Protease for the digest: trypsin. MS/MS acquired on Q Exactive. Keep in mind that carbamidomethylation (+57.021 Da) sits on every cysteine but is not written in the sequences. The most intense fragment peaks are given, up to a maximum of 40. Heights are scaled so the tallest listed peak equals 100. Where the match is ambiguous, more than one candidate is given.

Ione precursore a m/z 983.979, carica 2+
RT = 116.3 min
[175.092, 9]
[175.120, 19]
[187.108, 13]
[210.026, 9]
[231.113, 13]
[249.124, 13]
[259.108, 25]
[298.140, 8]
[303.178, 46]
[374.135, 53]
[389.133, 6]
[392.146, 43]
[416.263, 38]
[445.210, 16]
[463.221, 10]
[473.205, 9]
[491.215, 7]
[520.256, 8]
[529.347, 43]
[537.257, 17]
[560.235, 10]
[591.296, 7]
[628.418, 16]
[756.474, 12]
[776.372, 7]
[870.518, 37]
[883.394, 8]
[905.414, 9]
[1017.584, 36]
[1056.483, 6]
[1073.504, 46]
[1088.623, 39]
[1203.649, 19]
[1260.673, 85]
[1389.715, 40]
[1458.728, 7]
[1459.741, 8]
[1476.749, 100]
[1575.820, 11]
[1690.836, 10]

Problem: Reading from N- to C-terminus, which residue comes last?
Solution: Arginine [R].

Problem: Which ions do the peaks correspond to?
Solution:
mz,ion
175.120,y1+
187.108,int(VS)
249.124,a2+
259.108,b2-H2O+
303.178,y2+
374.135,b3-H2O+
389.133,int(SEGD)
392.146,b3+
416.263,y3+
463.221,a4+
473.205,b4-H2O+
491.215,b4+
529.347,y4+
560.235,b5-H2O+
628.418,y5+
756.474,y6+
870.518,y7+
1017.584,y8+
1088.623,y9+
1203.649,y10+
1260.673,y11+
1389.715,y12+
1458.728,y13-H2O+
1459.741,y13-H2O+ isotope
1476.749,y13+
1575.820,y14+
1690.836,y15+

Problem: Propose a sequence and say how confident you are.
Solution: EFDVSEGDAFNQVLIQR (almost certain)
Probable second peptide in the scan: AMGCNVLHPMGWDAFGMPAENAAMQNK/3 at m/z 983.43, with y4+ 520.256, y5+ 591.296, y7+ 776.372, b8+ 883.394, y8+ 905.414, y10+ 1073.504